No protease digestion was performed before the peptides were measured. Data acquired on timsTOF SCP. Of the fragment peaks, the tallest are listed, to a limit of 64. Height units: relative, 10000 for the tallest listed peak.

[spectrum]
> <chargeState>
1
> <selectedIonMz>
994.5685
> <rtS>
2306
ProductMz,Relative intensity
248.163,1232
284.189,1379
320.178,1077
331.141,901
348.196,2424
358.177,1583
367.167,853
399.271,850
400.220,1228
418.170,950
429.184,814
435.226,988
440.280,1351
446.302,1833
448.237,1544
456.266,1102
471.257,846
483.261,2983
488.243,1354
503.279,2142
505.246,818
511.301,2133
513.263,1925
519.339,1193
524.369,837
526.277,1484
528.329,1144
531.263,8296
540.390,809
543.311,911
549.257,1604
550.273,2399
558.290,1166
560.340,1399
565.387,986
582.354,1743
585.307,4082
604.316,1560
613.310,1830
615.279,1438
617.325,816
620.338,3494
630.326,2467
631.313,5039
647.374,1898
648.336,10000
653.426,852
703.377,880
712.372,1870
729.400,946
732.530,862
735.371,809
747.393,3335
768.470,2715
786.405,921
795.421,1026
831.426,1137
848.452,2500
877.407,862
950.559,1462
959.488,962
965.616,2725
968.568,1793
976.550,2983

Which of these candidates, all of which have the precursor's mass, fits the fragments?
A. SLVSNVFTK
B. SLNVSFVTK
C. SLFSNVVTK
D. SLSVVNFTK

C
Looking at matched b and y ions, we get 3 for A, 4 for B, 10 for C and 3 for D.

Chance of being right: 0.99
What each peak is: 648.336 [b6]; 531.263 [b5-H2O]; 631.313 [b6-NH3]; 620.338 [a6]; 747.393 [b7]; 976.550 [p-H2O]; 848.452 [b8]; 630.326 [b6-H2O]; 348.196 [b3]; 647.374 [y6]; 446.302 [y4]; 549.257 [b5]; 560.340 [y5]; 248.163 [y2]; 400.220 [internal SNVV]; 831.426 [b8-NH3]; 435.226 [b4]; 729.400 [b7-H2O]; 543.311 [y5-NH3]